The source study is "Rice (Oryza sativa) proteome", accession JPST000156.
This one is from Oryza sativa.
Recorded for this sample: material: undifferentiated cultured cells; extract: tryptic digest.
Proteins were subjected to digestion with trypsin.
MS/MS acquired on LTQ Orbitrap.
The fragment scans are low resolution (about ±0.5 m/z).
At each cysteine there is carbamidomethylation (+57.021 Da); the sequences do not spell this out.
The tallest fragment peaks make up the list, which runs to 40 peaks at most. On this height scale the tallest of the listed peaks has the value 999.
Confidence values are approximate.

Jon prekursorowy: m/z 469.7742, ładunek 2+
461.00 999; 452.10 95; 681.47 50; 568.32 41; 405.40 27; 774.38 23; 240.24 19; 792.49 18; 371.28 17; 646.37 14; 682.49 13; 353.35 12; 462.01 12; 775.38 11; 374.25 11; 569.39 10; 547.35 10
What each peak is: 374.25 is y3 +VQK; 568.32 is y5 +GH; 681.47 is y6 +I; 405.40 is y7²⁺ +K; 371.28 is b3 +EKI; 547.35 is b5-H2O; 646.37 is b6-H2O; 774.38 is b7-H2O; 461.00 is parent-H2O²⁺; 569.39 is y5+i; 682.49 is y6+i
Peptide: EKIGHVQK (0.99)
Modified residues: none
Formula: C41H71N13O12
Monoisotopic mass: 937.5345 Da
Explained intensity: 88%
Residues whose order the peaks leave open: G4-H5, V6-K8